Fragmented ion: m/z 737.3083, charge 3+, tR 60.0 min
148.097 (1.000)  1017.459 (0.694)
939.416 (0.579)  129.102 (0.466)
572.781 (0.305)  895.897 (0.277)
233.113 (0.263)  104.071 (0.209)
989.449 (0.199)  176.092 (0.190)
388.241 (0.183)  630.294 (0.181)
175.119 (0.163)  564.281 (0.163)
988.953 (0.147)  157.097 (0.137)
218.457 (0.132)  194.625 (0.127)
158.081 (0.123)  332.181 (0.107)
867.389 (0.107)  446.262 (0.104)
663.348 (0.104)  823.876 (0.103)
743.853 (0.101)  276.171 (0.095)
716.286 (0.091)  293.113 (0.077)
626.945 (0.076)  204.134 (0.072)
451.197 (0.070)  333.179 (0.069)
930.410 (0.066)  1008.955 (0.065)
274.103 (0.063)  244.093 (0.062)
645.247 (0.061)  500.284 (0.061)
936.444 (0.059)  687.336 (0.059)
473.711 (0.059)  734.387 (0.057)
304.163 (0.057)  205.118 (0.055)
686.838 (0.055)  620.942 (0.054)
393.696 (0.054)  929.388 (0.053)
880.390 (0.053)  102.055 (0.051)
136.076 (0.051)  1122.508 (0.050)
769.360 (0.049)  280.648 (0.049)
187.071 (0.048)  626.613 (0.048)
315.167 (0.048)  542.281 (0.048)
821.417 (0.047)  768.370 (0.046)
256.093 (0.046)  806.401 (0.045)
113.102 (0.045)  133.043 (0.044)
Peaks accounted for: y1 +R (175.119) | y2 +E (304.163) | y3 +M[Oxidation] (451.197) | y4 +L (564.281) | y5 +V (663.348) | y5 2+ (332.181) | y6 +A (734.387) | y7 +S (821.417) | y8 +D (936.444) | y10 +GE (1122.508) | b2 +[Carbamidomethyl]-SE (274.103) | b5 +QDQ (645.247) | b6 +A (716.286) | y4-CH4SO (500.284) | b2-H2O (256.093) | Imm-E (102.055)
Candidates, best first:
1) [Carbamidomethyl]-SEQDQAENEGEDSAVLM[Oxidation]ER (very weak)
2) SE[Carbamidomethyl]QDQAENEGEDSAVLM[Oxidation]ER (very weak)
The site of the modification is ambiguous.
Neutral mass: 2208.903 Da

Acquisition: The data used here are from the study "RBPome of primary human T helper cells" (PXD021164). Species: Homo sapiens. Sample conditions: material: CD4+ T helper cells (TH0 culture); treatment: UV crosslinking; extract: oligo-dT RNA interactome capture eluate, RNase treated. Enzyme used for proteolysis: trypsin. Instrument = Q Exactive HF; fragmentation = HCD.